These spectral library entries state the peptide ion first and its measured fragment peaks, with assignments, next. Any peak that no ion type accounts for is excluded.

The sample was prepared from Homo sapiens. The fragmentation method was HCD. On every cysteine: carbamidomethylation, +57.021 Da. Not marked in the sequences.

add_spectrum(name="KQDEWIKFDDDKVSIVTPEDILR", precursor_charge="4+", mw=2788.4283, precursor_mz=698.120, mass_to_charge=[201.123, 371.708, 401.287, 422.231, 516.316, 578.950, 616.646, 645.355, 649.667, 653.309, 683.348, 687.302, 693.609, 693.859, 694.108, 710.818, 742.407, 774.869, 775.369, 800.391, 824.403, 843.455, 858.914, 867.920, 924.464, 931.483, 942.525, 973.997, 1024.525, 1142.643], abundance=[12, 48, 8, 15, 9, 5, 6, 9, 4, 5, 10, 8, 7, 15, 12, 7, 100, 10, 11, 19, 11, 56, 4, 9, 11, 9, 37, 9, 11, 13], ion=["int(SI)", "y6++", "y3", "y7++", "y4", "b14+++", "b15+++", "y5", "b16+++", "b10++", "b17+++", "b5", "parent-H2O++++", "parent-NH3++++", "parent-NH3++++ isotope", "b11++", "y6", "b12++", "b12++ isotope", "b6", "b13++", "y7", "b14-H2O++", "b14++", "b15++", "y16++", "y8", "b16++", "b17++", "y10"])
Posterior probability: 90%

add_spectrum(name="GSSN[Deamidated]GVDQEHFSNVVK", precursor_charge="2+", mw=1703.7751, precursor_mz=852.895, mass_to_charge=[129.102, 130.086, 147.112, 246.180, 345.248, 459.287, 485.199, 546.324, 601.791, 618.236, 679.837, 693.394, 737.354, 780.866, 830.446, 843.892, 1159.455, 1202.590, 1459.593, 1558.681], abundance=[17, 10, 50, 39, 9, 14, 15, 55, 12, 12, 100, 54, 69, 59, 62, 43, 15, 41, 17, 19], ion=["y1-H2O", "y1-NH3", "y1", "y2", "y3", "y4", "b6-H2O", "y5", "y10++", "b7", "y12++", "y6", "y13++", "y14++", "y7", "parent-H2O++", "b11", "y10", "b14", "b15"])
Posterior probability: 99%

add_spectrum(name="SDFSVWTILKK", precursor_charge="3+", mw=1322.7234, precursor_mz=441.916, mass_to_charge=[120.081, 129.102, 130.086, 147.113, 159.092, 159.112, 175.072, 187.108, 203.066, 207.113, 215.139, 217.098, 235.108, 242.187, 263.103, 275.207, 332.122, 350.135, 388.293, 394.754, 419.157, 444.290, 487.805, 501.377, 552.334, 561.340, 602.423, 618.854, 788.501, 887.571, 974.606], abundance=[100, 29, 11, 26, 36, 22, 38, 10, 47, 16, 5, 5, 25, 8, 4, 14, 6, 5, 16, 13, 7, 11, 19, 13, 6, 23, 31, 6, 46, 14, 16], ion=["F immonium", "y1-H2O", "y1-NH3", "y1", "W immonium", "int(SV-CO)", "a2", "int(SV)", "b2", "int(FS-CO)", "int(TI)", "int(FS-H2O)", "int(FS)", "int(LK)", "int(DF)", "y2", "b3-H2O", "b3", "y3", "y6++", "b4-H2O", "y7++", "y8++", "y4", "y9-H2O++", "y9++", "y5", "y10++", "y6", "y7", "y8"])
Posterior probability: 99%

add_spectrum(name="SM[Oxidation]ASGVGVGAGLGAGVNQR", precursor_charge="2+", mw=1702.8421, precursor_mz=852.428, mass_to_charge=[175.119, 219.078, 235.074, 243.109, 303.177, 306.112, 393.145, 417.219, 432.153, 450.165, 485.231, 521.238, 531.221, 549.233, 573.310, 588.243, 641.326, 644.344, 687.313, 701.365, 705.323, 814.448, 843.908, 871.473, 942.512, 999.531, 1098.592, 1155.621, 1311.719, 1398.737, 1469.768, 1470.781], abundance=[5, 3, 24, 3, 4, 11, 4, 12, 10, 6, 11, 12, 13, 15, 11, 11, 4, 10, 6, 35, 4, 5, 11, 41, 13, 98, 19, 100, 15, 10, 9, 11], ion=["y1", "int(M[Oxidation]A)", "b2", "int(NQ)", "y2", "b3", "b4", "y3", "b5-H2O", "b5", "b6-CH4SO", "a6", "b6-H2O", "b6", "y5", "b7-H2O", "b8-CH4SO", "y6", "b8-H2O", "y7", "b8", "y8", "parent-NH3++", "y9", "y10", "y11", "y12", "y13", "y15", "y16", "y17", "y17 isotope"])
Posterior probability: 99%